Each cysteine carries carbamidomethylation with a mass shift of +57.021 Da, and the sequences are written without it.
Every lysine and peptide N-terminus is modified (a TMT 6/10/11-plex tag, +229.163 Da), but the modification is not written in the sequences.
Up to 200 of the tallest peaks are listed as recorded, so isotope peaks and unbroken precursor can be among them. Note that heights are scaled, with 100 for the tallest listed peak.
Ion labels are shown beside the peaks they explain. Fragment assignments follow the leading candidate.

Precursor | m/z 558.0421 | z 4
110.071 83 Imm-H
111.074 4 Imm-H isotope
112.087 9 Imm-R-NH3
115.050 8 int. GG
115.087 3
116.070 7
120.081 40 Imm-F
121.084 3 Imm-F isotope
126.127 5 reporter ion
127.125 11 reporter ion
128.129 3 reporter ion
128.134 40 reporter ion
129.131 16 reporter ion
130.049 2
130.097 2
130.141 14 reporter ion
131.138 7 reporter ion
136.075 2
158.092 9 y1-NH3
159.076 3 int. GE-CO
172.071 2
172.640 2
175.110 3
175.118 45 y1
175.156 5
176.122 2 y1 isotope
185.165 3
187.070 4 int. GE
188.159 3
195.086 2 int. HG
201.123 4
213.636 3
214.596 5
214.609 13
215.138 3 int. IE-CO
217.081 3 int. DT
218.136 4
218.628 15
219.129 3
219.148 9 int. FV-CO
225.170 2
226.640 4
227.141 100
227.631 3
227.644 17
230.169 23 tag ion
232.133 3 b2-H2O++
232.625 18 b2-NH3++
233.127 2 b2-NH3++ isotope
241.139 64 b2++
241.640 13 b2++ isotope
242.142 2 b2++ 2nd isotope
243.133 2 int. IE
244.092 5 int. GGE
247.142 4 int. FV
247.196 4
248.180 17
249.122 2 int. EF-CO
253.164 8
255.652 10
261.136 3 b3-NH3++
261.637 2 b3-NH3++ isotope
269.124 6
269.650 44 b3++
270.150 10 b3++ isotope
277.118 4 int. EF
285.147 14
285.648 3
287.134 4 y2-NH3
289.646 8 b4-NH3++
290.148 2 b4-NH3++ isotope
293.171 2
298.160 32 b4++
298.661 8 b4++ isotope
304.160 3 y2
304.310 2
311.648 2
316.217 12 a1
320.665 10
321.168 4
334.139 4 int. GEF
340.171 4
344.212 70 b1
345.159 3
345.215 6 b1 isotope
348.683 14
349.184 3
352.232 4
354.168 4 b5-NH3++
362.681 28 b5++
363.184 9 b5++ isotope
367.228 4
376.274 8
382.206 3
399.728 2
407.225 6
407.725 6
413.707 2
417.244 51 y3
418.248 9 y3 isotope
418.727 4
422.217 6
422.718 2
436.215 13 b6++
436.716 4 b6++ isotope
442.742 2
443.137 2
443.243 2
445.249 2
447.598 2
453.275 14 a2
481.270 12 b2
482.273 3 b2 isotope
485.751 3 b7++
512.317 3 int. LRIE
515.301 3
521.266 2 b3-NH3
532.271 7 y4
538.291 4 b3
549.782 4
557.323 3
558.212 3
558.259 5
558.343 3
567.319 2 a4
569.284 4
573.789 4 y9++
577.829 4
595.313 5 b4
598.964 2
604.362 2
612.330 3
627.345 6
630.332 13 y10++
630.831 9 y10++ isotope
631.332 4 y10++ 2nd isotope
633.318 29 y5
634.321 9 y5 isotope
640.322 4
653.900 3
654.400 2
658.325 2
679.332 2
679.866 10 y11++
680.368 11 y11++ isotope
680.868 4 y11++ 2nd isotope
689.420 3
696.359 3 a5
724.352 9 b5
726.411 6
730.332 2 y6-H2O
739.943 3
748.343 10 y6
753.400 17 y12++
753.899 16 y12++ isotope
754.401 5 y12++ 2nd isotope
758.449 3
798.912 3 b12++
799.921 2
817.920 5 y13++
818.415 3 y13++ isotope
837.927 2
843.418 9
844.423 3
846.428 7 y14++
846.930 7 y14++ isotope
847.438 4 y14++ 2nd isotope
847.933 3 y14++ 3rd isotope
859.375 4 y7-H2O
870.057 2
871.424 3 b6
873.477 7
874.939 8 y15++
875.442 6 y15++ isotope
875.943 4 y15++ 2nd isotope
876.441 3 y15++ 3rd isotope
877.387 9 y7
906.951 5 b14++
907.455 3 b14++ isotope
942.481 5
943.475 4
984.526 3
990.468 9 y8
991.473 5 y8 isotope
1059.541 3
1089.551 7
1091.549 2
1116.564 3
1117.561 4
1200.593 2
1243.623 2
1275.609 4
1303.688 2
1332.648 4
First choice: NHGGEFVLRIEDTDLER
Estimated confidence: very high
Formula: C93[13C]4H154N27[15N]O32
Backbone bonds with an ion: 16 of 16
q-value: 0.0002
Order taken from the database: none

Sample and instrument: Enzymatic digestion was performed using trypsin.